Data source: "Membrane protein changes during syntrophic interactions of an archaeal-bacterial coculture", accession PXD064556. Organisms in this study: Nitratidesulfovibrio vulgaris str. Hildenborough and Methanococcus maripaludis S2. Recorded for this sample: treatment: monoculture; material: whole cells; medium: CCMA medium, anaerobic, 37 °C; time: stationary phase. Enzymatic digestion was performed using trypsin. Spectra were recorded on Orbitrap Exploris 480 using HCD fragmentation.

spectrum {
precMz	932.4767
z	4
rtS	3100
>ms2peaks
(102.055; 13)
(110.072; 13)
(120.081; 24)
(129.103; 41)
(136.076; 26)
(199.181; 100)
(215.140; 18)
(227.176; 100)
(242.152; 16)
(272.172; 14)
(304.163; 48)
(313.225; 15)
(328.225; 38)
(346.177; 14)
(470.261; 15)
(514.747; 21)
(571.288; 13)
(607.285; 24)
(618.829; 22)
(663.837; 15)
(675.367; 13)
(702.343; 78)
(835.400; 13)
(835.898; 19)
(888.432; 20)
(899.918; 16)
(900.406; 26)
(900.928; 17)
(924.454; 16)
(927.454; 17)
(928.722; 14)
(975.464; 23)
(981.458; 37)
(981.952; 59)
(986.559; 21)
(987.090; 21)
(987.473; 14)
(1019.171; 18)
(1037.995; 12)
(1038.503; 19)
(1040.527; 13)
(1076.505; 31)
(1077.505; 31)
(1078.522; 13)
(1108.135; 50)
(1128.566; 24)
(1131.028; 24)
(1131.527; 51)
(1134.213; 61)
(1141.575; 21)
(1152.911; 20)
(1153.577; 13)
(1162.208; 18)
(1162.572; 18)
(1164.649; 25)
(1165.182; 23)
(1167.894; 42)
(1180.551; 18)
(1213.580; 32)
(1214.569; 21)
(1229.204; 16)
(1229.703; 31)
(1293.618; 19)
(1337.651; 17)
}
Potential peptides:
#1 LLTPFTPHFAEIVGEIYEIDDLHTSWPVSDER - 90%
Calculated monoisotopic mass: 3725.8253 Da
Intensity explained: 56%
Bond coverage: 15 of 31
Protein's organism: Methanococcus maripaludis
Explained peaks:
199.181: a2
227.176: b2
702.343: y6
981.952: y16++ isotope
1131.527: y19++ isotope
304.163: y2
328.225: b3
981.458: y16++
1213.580: y10
1076.505: y9
1077.505: y9 isotope
136.076: immonium Y
120.081: immonium F
607.285: y10++
1131.028: y19++
975.464: y8
618.829: b11-H2O++
888.432: y7
1038.503: y17++ isotope
835.898: y14++ isotope
1180.551: y20++
215.140: int(LT)
899.918: y15++
663.837: y11++
346.177: int(TPF)
110.072: immonium H
675.367: b12-H2O++
102.055: immonium E
835.400: y14++
1037.995: y17++